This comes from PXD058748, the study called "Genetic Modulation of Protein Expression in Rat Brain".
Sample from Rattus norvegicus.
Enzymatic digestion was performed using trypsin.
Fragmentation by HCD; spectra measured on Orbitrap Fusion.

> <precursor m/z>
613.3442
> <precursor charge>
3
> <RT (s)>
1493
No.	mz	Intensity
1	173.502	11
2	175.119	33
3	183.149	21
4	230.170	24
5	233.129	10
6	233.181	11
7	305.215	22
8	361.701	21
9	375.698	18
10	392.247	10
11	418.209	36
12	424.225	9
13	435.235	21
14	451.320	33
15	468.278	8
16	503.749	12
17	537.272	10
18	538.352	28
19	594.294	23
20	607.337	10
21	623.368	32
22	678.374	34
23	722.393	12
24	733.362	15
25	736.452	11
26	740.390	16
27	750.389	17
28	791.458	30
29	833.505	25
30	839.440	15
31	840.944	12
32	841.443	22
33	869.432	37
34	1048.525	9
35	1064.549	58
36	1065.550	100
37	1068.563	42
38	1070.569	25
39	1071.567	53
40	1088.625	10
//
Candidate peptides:
- [TMTpro]-RC[Carbamidomethyl]EPPENISK[TMTpro]	fairly confident
PTMs: a TMTpro tag on the N-terminus, carbamidomethylation on C2 and a TMTpro tag on K10
Elemental formula: C66[13C]14H134N18[15N]4O24S
Precursor error: +5.1 ppm
Explained intensity: 22%
Protein match: MAP7 domain-containing protein 2 (Map7d2, D4A4L4)
Residues: 303-312
Taxon: Rattus norvegicus
Residues whose order the peaks leave open: R1-E3, P5-E6
Peak assignments:
mz,ion
305.22,whole tag
375.70,b3++
424.23,b4++
451.32,y1
537.27,b6++
538.35,y2
594.29,b7++
607.34,parent-H2O+++
722.39,a3
733.36,b3-NH3
750.39,b3
1088.63,y7